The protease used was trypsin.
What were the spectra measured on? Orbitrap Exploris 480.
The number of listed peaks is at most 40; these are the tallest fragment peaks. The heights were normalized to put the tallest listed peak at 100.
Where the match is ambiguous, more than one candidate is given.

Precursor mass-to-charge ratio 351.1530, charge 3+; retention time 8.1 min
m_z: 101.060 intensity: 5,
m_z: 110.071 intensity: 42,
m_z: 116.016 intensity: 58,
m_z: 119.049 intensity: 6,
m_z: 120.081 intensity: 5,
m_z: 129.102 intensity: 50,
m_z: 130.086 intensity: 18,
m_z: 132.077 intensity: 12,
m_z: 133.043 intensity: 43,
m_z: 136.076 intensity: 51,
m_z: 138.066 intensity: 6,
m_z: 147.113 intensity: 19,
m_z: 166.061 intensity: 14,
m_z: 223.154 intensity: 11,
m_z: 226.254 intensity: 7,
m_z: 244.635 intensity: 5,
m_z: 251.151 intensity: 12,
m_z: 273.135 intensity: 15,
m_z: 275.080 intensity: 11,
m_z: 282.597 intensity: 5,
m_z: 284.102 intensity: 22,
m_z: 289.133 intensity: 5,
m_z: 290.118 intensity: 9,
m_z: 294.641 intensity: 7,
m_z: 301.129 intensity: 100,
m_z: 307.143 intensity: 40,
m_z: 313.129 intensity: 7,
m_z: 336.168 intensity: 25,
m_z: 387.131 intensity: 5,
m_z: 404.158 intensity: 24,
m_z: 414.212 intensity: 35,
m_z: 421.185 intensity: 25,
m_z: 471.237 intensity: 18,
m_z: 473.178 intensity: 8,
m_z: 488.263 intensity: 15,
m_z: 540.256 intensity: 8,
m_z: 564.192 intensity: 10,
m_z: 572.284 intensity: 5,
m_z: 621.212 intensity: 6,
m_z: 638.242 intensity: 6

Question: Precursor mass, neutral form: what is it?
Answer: 1050.437 Da, calculated as (m/z − 1.00728) × 3.

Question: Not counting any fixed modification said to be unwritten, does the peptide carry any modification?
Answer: Reportable modification: yes; carbamidomethylation on C5 and carbamidomethylation on C7.

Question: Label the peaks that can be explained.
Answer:
immonium H 110.071
y1-H2O 129.102
y1-NH3 130.086
immonium C(cam) 133.043
immonium Y 136.076
y1 147.113
internal HL-CO 223.154
internal HL 251.151
a2 273.135
internal C(cam)N 275.080
y4-NH3^2+ 282.597
y2-H2O 289.133
y2-NH3 290.118
b2 301.129
y2 307.143
y3-NH3 404.158
b3 414.212
y3 421.185
b4 471.237
y4-NH3 564.192
y5-NH3 621.212
y5 638.242

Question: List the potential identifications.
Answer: YHLGC(cam)NC(cam)K
Match probability: 99%

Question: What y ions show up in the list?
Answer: y1, y2, y3 and y5.